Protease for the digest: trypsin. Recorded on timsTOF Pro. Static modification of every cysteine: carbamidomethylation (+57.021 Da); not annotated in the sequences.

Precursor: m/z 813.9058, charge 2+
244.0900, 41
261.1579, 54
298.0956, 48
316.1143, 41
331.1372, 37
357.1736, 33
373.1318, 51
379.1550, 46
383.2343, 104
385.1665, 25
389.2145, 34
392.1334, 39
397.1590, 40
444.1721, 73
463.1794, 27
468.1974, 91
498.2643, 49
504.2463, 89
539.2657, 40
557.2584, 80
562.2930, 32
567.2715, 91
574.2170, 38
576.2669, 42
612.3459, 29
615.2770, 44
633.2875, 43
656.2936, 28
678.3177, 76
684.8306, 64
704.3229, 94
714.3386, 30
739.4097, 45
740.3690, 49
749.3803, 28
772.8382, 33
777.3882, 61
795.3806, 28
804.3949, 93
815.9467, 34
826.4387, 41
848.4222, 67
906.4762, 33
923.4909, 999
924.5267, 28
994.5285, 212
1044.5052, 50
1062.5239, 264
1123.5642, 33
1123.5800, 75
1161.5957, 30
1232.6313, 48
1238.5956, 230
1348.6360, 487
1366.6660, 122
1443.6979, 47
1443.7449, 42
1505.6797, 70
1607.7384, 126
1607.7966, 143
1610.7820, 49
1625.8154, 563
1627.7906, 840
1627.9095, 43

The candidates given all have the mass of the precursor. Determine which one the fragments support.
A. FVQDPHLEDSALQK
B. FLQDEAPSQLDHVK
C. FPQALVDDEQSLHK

FLQDEAPSQLDHVK (B). Matching b and y ions: 1 for A, 16 for B and 2 for C.

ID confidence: 99%
Identified fragments: 244.0900 is QD internal, 261.1579 is b2, 316.1143 is DEA internal, 357.1736 is LQD internal, 373.1318 is QDE internal, 383.2343 is y3, 389.2145 is b3, 444.1721 is QDEA internal, 498.2643 is y4, 504.2463 is b4, 562.2930 is y10(2+), 615.2770 is b5-18, 633.2875 is b5, 678.3177 is PSQLDH internal, 704.3229 is b6, 739.4097 is y6, 740.3690 is y13(2+), 826.4387 is y7, 906.4762 is y8-17, 923.4909 is y8, 994.5285 is y9, 1123.5800 is y10, 1238.5956 is y11, 1348.6360 is y12-18, 1366.6660 is y12